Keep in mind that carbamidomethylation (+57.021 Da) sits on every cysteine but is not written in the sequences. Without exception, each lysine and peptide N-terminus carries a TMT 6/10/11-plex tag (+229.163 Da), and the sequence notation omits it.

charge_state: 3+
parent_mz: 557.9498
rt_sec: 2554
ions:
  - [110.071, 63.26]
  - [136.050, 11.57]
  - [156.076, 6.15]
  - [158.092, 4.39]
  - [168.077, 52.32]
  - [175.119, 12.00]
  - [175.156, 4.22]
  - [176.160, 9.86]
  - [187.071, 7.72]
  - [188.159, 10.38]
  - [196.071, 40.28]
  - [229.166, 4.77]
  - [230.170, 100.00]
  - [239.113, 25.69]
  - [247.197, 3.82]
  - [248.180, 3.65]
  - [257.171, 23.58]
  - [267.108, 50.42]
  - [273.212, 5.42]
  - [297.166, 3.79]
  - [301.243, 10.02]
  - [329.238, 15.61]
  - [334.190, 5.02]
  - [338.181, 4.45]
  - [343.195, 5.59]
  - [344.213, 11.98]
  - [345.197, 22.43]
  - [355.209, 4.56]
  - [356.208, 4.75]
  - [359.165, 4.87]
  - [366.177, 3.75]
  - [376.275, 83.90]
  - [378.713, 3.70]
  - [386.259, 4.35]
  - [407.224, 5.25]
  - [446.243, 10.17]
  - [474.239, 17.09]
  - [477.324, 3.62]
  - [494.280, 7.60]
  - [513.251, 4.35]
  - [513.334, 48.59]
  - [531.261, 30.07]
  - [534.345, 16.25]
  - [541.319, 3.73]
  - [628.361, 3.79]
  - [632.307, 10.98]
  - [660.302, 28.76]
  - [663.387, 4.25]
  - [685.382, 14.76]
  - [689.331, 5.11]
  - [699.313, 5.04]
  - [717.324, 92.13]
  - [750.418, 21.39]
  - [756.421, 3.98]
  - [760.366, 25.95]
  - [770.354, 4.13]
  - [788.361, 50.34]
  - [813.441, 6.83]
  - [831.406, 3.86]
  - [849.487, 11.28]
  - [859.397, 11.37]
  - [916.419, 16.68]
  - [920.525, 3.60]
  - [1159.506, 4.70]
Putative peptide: DEGEGAAGAGDHK
Match probability: 0.99
PTMs: only the fixed ones
Formula: C63[13C]8H112N18[15N]2O26
Calculated mass: 1670.8266 Da
Share of listed intensity explained: 65%
Protein's organism: Homo sapiens
Order not shown by the fragments: none
Labelled peaks: 110.071 = Imm-H | 187.071 = internal-EG | 230.170 = intact tag | 257.171 = y2²⁺ | 334.190 = y4-H2O²⁺ | 343.195 = y4²⁺ | 345.197 = b1 | 376.275 = y1 | 378.713 = y5²⁺ | 407.224 = y6²⁺ | 446.243 = a2 | 474.239 = b2 | 513.251 = b3-H2O | 513.334 = y2 | 531.261 = b3 | 628.361 = y3 | 632.307 = a4 | 660.302 = b4 | 685.382 = y4 | 689.331 = a5 | 699.313 = b5-H2O | 717.324 = b5 | 756.421 = y5 | 760.366 = a6 | 770.354 = b6-H2O | 788.361 = b6 | 813.441 = y6 | 831.406 = a7 | 859.397 = b7 | 916.419 = b8 | 1159.506 = b11

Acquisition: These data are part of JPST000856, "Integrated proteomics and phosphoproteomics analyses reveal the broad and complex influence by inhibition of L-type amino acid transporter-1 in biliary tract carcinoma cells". Species: Homo sapiens. Experimental condition: strain: KKU-213; material: biliary tract cancer cells; extract: whole proteome. Enzymatic digestion was performed using trypsin. The measurements were made on Q Exactive.